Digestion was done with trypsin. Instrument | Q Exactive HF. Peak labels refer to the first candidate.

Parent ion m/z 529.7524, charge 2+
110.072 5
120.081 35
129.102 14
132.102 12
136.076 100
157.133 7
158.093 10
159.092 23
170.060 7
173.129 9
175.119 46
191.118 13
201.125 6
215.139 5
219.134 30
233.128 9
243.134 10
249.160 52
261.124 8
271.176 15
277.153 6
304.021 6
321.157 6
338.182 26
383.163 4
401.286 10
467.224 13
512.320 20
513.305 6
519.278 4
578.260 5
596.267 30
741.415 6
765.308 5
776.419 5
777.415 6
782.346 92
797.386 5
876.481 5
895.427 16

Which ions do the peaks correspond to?
y1 +R 175.119; y2 +Y 338.182; y3 +E 467.224; y4 +E 596.267; y5 +W 782.346; y6 +L 895.427; b2 +YL 277.153; y1-NH3 158.093; y2-NH3 321.157; y4-H2O 578.260; y5-NH3 2+ 383.163; a2 249.160; imm. Y 136.076; imm. W 159.092

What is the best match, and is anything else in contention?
{"YLWEEYR": "almost certain"}

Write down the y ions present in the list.
y1, y2, y3, y4, y5 and y6.

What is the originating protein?
Nitrate reductase (napA, A0AAI8QH72), residues 715 to 721.